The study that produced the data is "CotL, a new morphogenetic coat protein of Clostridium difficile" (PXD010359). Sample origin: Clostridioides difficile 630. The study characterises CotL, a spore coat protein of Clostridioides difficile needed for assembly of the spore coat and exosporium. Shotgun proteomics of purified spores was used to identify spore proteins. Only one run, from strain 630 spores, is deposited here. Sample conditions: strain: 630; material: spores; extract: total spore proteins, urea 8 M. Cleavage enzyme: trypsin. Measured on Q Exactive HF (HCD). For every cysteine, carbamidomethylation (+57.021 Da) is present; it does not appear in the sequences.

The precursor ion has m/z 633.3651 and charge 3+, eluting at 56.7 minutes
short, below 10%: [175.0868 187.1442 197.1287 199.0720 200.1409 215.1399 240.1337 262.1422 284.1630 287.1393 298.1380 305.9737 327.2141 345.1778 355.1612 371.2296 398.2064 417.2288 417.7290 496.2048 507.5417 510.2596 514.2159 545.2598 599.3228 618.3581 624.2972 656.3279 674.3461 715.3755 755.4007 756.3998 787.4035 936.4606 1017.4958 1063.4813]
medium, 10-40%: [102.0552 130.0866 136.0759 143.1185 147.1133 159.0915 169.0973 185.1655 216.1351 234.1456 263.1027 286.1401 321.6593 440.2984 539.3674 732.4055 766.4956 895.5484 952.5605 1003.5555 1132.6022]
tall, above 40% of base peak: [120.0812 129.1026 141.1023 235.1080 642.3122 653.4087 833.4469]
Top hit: RAVIVNLEGLTNSEVRK (99%)
Molecular formula: C81H144N26O26
Monoisotopic mass: 1897.0745 Da
Error: -0.5 ppm
Intensity explained: 43%
Backbone bonds with an ion: 11 of 16
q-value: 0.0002
Protein: Cell division protein SepF (sepF, Q182V6)
Protein positions: 83-99
Taxon: Clostridioides difficile
Fragment annotation:
147.1133,y1
618.3581,y5
732.4055,y6
833.4469,y7
417.2288,y7²⁺
1003.5555,y9
1132.6022,y10
327.2141,b3
440.2984,b4
539.3674,b5
653.4087,b6
766.4956,b7
952.5605,b9
129.1026,y1-H2O
130.0866,y1-NH3
715.3755,y6-NH3
102.0552,imm(E)
417.7290,y7²⁺ 13C